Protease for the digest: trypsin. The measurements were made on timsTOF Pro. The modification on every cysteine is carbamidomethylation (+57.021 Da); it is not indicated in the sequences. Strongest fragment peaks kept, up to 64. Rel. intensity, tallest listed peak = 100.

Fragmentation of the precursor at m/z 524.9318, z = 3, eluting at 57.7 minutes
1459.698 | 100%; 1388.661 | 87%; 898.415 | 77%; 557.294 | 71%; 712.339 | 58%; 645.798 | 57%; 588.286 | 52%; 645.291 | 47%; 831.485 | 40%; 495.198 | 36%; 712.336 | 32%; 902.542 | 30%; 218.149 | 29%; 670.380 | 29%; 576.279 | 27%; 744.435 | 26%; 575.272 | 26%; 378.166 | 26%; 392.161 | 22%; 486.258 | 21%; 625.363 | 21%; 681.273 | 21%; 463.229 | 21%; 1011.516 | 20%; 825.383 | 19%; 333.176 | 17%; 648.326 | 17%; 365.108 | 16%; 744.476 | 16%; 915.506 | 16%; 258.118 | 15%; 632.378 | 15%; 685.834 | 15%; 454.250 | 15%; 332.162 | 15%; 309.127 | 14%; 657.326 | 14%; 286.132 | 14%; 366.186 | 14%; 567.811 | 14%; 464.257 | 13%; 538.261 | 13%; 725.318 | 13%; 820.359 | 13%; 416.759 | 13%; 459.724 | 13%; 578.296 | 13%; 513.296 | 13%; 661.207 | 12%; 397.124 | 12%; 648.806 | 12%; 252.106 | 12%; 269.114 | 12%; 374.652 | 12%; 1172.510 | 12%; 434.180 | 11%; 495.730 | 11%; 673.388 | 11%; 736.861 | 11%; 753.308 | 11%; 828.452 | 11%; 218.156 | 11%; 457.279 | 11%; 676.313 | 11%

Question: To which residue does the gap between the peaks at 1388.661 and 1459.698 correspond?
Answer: The gap is 71.037, which matches alanine (A), residue mass 71.037.

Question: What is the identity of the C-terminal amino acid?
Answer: It is lysine (K).

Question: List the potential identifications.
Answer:
#1 IAVDYLWHGNADAK	very strong

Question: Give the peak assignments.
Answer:
  218.149 y2
  333.176 y3
  575.272 y6
  712.339 y7
  898.415 y8
  1011.516 y9
  645.291 y11(2+)
  1388.661 y12
  1459.698 y13
  685.834 y12-H2O(2+)
  576.279 b10-H2O(2+)
  309.127 internal-HGN
  378.166 internal-VDY
  463.229 internal-YLW
  645.798 y11(2+) iso1

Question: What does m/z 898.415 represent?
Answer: Identity of m/z 898.415: y8 - the last 8 residues (WHGNADAK), charge 1+.

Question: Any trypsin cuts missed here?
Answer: Missed cleavages: none.

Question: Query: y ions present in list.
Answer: y2, y3, y6, y7, y8, y9, y11, y12 and y13.

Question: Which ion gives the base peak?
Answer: It is y13 at m/z 1459.698: the last 13 residues (AVDYLWHGNADAK), charge 1+.